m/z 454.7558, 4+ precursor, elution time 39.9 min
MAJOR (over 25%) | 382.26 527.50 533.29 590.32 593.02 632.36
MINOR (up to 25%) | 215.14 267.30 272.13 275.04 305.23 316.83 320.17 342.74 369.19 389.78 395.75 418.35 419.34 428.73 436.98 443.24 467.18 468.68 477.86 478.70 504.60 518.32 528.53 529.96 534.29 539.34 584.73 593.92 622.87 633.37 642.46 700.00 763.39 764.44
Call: KVTVRPGESVMVN[+0.9840]ISAK
Conf.: 98%
Other possibilities: n/a
Formula: C78H138N22O25S
Calculated mass: 1814.9924 Da
Intensity explained: 76%
Bond coverage: 6 of 16
Precursor neutral mass: 1814.994 Da
Labelled peaks:
  527.50 b10++
  593.02 b11++
  533.29 y5+
  632.36 y6+
  382.26 y7++
  763.39 y7+
  316.83 y6++
  534.29 y5+ iso1
  477.86 b9++
  428.73 b12+++
  305.23 y3+
  642.46 b12++
  418.35 y4+
  633.37 y6+ iso1
  395.75 b11+++
  700.00 b13++
  267.30 y5++
  764.44 y7+ iso1
  518.32 b10-H2O++
  419.34 y4+ iso1

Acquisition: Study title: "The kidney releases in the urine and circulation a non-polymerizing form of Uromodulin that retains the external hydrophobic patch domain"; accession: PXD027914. This one is from Homo sapiens. Digestion: trypsin. Acquired with CID fragmentation. MS2 resolution: low (0.5 m/z tolerance).